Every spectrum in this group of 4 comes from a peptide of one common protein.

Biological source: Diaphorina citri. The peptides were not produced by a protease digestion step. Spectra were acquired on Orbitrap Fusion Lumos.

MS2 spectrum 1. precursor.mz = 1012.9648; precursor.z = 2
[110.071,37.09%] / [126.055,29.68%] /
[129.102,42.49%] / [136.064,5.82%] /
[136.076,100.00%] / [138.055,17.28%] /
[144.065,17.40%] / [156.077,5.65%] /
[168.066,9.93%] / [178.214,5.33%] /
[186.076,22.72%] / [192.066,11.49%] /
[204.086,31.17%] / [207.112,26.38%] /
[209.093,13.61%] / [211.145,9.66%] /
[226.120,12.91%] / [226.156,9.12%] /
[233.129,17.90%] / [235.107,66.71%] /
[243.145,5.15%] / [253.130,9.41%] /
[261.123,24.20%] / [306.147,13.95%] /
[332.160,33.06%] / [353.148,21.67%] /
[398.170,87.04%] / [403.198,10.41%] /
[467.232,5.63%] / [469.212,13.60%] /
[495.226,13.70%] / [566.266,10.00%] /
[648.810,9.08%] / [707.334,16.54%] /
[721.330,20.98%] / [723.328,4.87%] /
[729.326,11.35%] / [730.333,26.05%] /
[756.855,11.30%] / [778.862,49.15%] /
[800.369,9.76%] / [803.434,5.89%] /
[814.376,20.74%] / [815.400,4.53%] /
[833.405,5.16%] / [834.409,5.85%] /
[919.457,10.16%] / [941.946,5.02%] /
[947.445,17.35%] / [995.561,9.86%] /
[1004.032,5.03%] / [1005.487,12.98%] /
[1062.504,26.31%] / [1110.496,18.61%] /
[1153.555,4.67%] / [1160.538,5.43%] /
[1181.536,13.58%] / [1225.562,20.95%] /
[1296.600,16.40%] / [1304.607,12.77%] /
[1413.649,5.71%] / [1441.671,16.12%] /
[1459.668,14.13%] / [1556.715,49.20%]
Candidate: YAYAPYAYGGPKYYGSHP
Est. probability: 99%
Competing matches: none close
Peak annotations:
y(2) 253.130
y(9) 1005.487
y(10) 1062.504
y(11) 1225.562
y(12) 1296.600
y(12) 2+ 648.810
y(13) 1459.668
y(13) 2+ 730.333
y(14) 1556.715
y(14) 2+ 778.862
y(15) 2+ 814.376
b(2) 235.107
b(3) 398.170
b(4) 469.212
b(5) 566.266
b(6) 729.326
b(7) 800.369
y(7)-H2O 833.405
y(13)-H2O 1441.671
y(13)-H2O 2+ 721.330
a(2) 207.112
internal PK 226.156
internal PY-CO 233.129
internal PY 261.123
internal AYA 306.147
internal YAP 332.160
internal AYAP 403.198
internal YAPY 495.226
imm. H 110.071
imm. Y 136.076

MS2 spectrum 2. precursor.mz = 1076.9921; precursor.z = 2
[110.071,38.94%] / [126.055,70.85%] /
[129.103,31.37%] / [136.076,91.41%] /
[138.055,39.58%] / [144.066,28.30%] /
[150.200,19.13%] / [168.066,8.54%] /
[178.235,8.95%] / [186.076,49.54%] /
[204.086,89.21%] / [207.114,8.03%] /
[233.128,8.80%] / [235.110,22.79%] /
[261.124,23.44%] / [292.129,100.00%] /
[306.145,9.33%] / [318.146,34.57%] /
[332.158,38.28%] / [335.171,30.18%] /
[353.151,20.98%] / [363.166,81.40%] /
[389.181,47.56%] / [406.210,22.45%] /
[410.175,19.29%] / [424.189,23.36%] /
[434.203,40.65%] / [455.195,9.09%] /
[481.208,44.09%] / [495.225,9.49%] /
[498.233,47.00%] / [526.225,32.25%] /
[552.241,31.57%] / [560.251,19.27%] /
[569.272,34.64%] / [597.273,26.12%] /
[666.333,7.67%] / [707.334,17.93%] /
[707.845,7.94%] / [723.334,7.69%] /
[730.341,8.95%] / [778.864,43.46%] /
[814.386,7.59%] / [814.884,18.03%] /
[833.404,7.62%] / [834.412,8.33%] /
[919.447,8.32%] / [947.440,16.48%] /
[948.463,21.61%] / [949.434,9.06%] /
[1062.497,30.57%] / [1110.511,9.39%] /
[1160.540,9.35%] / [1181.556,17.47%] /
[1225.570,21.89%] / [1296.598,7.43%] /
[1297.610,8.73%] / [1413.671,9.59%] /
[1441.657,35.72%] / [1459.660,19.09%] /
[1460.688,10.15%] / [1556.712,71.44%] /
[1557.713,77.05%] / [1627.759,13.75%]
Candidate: AGYAYAPYAYGGPKYYGSHP
Est. probability: 99%
Competing matches: none close
Peak annotations:
y(5) 560.251
y(8) 948.463
y(10) 1062.497
y(11) 1225.570
y(12) 1296.598
y(13) 1459.660
y(13) 2+ 730.341
y(14) 1556.712
y(14) 2+ 778.864
y(15) 1627.759
y(15) 2+ 814.386
b(3) 292.129
b(4) 363.166
b(5) 526.225
b(6) 597.273
y(7)-H2O 833.404
y(13)-H2O 1441.657
b(14)-NH3 1413.671
b(14)-NH3 2+ 707.334
a(4) 335.171
a(5) 498.233
a(6) 569.272
internal AYA 306.145
internal GYAY 455.195
internal YAPY 495.225
imm. H 110.071
imm. Y 136.076
y(12) isotope 1297.610
y(14) isotope 1557.713

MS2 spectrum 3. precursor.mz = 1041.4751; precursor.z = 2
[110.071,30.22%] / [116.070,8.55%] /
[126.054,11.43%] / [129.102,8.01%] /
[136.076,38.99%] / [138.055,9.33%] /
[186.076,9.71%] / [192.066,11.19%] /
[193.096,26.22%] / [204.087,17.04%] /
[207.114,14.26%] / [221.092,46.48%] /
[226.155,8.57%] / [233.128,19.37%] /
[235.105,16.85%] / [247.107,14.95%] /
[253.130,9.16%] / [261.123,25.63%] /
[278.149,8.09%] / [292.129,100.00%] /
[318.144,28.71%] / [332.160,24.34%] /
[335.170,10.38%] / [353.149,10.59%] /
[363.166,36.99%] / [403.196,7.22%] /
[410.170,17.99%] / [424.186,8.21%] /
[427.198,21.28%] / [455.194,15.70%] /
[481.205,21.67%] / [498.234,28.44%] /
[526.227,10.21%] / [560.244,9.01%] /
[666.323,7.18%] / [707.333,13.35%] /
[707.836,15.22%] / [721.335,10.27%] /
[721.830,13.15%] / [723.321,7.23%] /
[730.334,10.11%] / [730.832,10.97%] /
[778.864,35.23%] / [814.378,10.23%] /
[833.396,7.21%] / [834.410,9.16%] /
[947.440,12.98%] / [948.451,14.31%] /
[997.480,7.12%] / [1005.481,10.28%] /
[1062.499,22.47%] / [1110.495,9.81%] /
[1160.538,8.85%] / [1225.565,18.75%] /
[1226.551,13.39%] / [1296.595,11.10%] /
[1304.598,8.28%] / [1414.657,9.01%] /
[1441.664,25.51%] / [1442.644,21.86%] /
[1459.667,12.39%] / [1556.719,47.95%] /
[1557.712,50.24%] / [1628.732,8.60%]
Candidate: GYAYAPYAYGGPKYYGSHP
Est. probability: 99%
Competing matches: none close
Peak annotations:
y(1) 116.070
y(2) 253.130
y(5) 560.244
y(8) 948.451
y(9) 1005.481
y(10) 1062.499
y(11) 1225.565
y(12) 1296.595
y(13) 1459.667
y(13) 2+ 730.334
y(14) 1556.719
y(14) 2+ 778.864
y(15) 2+ 814.378
b(2) 221.092
b(3) 292.129
b(4) 455.194
b(5) 526.227
y(7)-H2O 833.396
y(13)-H2O 1441.664
y(13)-NH3 1442.644
y(13)-H2O 2+ 721.335
y(13)-NH3 2+ 721.830
a(2) 193.096
a(4) 427.198
a(5) 498.234
internal YA-CO 207.114
internal PK 226.155
internal PY-CO 233.128
internal YA 235.105
internal PY 261.123
internal YAP 332.160
internal AYAP 403.196
imm. H 110.071
imm. Y 136.076
y(13) 2+ isotope 730.832
y(14) isotope 1557.712

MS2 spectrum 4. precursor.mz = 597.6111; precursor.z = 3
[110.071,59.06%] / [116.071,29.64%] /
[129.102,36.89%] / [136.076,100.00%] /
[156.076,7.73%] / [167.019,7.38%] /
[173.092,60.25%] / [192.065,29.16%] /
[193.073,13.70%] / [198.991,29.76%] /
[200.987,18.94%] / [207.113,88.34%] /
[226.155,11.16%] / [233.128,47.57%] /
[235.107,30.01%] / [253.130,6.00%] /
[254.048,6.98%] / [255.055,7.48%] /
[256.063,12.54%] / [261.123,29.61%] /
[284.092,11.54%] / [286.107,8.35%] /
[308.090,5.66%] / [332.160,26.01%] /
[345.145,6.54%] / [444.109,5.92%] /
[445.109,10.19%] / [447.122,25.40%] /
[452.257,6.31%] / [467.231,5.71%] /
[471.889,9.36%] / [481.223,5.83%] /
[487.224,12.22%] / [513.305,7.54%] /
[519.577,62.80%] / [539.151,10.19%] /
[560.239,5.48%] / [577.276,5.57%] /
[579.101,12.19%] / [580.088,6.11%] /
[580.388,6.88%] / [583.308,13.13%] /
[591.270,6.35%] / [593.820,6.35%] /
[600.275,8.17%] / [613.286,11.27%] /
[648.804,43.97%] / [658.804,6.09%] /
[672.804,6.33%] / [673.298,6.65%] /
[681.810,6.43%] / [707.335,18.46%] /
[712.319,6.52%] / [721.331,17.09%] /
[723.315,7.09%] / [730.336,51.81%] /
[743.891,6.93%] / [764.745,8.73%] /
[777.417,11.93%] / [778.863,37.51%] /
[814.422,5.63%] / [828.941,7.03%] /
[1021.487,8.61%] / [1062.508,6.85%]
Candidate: YAPYAYGGPKYYGSHP
Est. probability: 99%
Competing matches: none close
Peak annotations:
y(1) 116.071
y(2) 253.130
y(6) 723.315
y(10) 1062.508
y(11) 2+ 613.286
y(12) 2+ 648.804
y(13) 2+ 730.336
y(13) 3+ 487.224
y(14) 2+ 778.863
y(14) 3+ 519.577
b(2) 235.107
b(3) 332.160
y(13)-H2O 2+ 721.331
a(2) 207.113
internal PK 226.155
internal PY-CO 233.128
internal PY 261.123
imm. H 110.071
imm. Y 136.076

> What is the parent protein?
Cuticle protein 12.5-like (LOC103520723, A0A3Q0JK44).

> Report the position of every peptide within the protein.
AGYAYAPYAYGGPKYYGSHP (140-159), GYAYAPYAYGGPKYYGSHP (141-159), YAYAPYAYGGPKYYGSHP (142-159), YAPYAYGGPKYYGSHP (144-159).

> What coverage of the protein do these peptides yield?
13%, that is 20 of 159 residues.